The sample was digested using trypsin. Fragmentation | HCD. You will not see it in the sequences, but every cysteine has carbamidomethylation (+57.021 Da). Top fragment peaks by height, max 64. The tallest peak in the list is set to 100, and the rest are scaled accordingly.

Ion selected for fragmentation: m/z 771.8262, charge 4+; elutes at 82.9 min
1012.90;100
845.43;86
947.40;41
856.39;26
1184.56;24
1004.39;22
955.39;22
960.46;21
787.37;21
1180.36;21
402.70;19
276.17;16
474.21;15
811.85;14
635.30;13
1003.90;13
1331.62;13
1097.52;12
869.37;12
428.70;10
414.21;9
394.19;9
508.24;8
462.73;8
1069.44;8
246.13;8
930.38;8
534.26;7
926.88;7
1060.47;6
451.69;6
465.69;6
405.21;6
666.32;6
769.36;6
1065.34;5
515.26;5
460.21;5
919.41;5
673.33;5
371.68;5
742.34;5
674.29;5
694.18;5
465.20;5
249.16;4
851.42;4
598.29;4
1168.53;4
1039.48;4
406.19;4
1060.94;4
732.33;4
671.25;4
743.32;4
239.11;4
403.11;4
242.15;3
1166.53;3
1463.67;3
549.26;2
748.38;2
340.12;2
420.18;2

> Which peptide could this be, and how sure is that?
LYHTTGNCIN(+0.98)GDDCMFSHDPLTEETR 0.99

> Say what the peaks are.
1012.90 [y17 2+], 845.43 [y7], 947.40 [b8], 1184.56 [y10], 1004.39 [y17-NH3 2+], 955.39 [y16 2+], 960.46 [y8], 787.37 [b7], 276.17 [y2], 474.21 [b8 2+], 811.85 [y13 2+], 635.30 [y5], 1003.90 [y17-H2O 2+], 1331.62 [y11], 1097.52 [y9], 869.37 [y14 2+], 414.21 [b3], 394.19 [b7 2+], 1069.44 [y18 2+], 930.38 [b8-NH3], 534.26 [y4], 926.88 [y15 2+], 465.69 [b8-NH3 2+], 405.21 [y3], 666.32 [y11 2+], 769.36 [b7-H2O], 515.26 [b4], 919.41 [a8], 673.33 [b6], 674.29 [b12 2+], 465.20 [b8-H2O 2+], 249.16 [a2], 598.29 [b5-H2O], 239.11 [HT internal], 403.11 [N(+0.98)GDD internal], 1166.53 [y10-H2O], 549.26 [y9 2+], 748.38 [y6], 340.12 [SHD internal]

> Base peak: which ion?
The ion y17 2+ gives the peak at m/z 1012.90; it corresponds to the last 17 residues (NGDDCMFSHDPLTEETR), charge 2+.